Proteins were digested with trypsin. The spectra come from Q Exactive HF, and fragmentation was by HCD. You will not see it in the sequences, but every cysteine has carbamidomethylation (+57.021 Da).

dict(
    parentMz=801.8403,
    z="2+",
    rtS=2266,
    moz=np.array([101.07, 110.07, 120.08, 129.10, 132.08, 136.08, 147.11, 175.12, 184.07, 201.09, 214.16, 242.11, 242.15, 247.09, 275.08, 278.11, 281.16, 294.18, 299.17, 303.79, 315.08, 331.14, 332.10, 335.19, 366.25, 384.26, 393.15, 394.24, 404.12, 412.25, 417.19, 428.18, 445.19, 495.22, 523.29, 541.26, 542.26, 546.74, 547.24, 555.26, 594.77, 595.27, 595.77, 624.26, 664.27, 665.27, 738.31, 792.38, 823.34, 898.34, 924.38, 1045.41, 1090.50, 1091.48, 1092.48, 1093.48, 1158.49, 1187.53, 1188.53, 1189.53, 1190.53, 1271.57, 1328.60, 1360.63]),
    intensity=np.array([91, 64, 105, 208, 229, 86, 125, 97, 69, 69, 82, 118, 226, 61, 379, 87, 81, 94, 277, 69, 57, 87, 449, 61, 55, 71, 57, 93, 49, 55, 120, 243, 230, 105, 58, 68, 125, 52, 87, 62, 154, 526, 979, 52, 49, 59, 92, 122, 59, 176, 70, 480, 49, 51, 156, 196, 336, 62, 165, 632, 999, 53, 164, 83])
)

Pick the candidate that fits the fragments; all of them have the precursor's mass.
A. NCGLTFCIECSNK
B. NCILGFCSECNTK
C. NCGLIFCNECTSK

Option C.

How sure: 0.99
Annotation:
120.08	immonium F
129.10	y1-H2O
147.11	y1
247.09	a2
275.08	b2
315.08	b3-NH3
331.14	internal-CGL
332.10	b3
335.19	y3
404.12	internal-CNE
417.19	a4
445.19	b4
495.22	y4
624.26	y5
738.31	y6
898.34	y7
1045.41	y8
1158.49	y9
1271.57	y10
1328.60	y11